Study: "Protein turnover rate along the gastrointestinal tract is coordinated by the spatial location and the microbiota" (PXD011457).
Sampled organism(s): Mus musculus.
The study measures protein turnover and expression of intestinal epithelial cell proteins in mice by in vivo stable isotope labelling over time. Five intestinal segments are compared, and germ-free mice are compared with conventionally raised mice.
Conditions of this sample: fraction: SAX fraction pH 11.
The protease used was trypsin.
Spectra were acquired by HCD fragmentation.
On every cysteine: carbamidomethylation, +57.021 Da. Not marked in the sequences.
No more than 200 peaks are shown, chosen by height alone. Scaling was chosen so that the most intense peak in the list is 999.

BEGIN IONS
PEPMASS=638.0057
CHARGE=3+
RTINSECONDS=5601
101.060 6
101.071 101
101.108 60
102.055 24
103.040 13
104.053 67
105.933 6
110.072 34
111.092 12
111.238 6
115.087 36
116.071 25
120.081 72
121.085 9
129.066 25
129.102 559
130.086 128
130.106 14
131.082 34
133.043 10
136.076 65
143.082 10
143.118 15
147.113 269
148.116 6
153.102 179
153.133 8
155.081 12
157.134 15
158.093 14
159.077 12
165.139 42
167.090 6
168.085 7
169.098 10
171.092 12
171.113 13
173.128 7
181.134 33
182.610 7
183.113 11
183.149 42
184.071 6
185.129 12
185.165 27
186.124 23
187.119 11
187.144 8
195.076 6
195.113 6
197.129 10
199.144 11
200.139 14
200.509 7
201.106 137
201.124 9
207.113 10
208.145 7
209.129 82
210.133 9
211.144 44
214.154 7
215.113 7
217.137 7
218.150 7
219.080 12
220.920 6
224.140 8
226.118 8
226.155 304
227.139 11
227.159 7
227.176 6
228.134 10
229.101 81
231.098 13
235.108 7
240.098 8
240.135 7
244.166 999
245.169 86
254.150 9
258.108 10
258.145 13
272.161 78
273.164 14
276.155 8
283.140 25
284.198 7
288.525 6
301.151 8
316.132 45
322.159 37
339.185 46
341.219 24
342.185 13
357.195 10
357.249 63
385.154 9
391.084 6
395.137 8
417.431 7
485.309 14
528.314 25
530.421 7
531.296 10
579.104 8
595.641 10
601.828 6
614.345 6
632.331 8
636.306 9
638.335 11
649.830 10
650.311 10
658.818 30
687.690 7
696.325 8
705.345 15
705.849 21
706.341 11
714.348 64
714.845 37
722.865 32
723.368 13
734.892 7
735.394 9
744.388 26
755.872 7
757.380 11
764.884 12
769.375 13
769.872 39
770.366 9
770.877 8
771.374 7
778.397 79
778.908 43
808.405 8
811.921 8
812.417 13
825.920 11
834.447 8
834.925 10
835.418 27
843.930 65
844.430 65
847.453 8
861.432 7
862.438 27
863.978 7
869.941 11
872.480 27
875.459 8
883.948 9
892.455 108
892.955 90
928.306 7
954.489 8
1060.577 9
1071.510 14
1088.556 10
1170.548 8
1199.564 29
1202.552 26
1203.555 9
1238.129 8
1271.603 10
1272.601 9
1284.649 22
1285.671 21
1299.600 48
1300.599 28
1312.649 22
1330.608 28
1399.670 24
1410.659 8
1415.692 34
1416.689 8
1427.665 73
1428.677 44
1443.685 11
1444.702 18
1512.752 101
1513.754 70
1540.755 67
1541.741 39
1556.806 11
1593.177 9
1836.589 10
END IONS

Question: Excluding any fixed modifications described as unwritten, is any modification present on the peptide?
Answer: None.

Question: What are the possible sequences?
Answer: KPMSSYLRFSTEQLPK [0.99]

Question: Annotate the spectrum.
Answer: 147.113 y1; 244.166 y2; 357.249 y3; 485.309 y4; 614.345 y5; 734.892 y12++; 843.930 y14++; 892.455 y15++; 226.155 b2; 357.195 b3; 649.830 b11++; 714.348 b12++; 834.925 b14++; 129.102 y1-H2O; 130.086 y1-NH3; 227.139 y2-NH3; 835.418 y14-NH3++; 883.948 y15-NH3++; 208.145 b2-H2O; 209.129 b2-NH3; 339.185 b3-H2O; 1410.659 b12-NH3; 705.345 b12-H2O++; 769.375 b13-H2O++; 769.872 b13-NH3++; 825.920 b14-H2O++; 101.108 a1; 632.331 parent-NH3+++; 183.149 int(LP-CO); 201.106 int(PM-CO); 207.113 int(FS-CO); 211.144 int(LP); 219.080 int(MS); 229.101 int(PM); 231.098 int(TE); 235.108 int(FS); 240.098 int(EQ-H2O); 258.108 int(EQ); 316.132 int(PMS); 101.071 Q immonium; 102.055 E immonium; 104.053 M immonium; 120.081 F immonium; 136.076 Y immonium; 121.085 F immonium 13C; 130.106 y1-H2O 13C; 148.116 y1 13C; 210.133 b2-NH3 13C; 227.159 b2 13C; 245.169 y2 13C; 705.849 b12-H2O++ 13C; 714.845 b12++ 13C; 735.394 y12++ 13C; 844.430 y14++ 13C; 892.955 y15++ 13C

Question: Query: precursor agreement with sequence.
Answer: Since the calculated m/z is 638.0047, the error works out to +1.5 ppm.

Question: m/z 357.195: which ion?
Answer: m/z 357.195 = b3; the first 3 residues (KPM), charge 1+.

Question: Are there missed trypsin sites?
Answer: Missed sites: 1, after R8.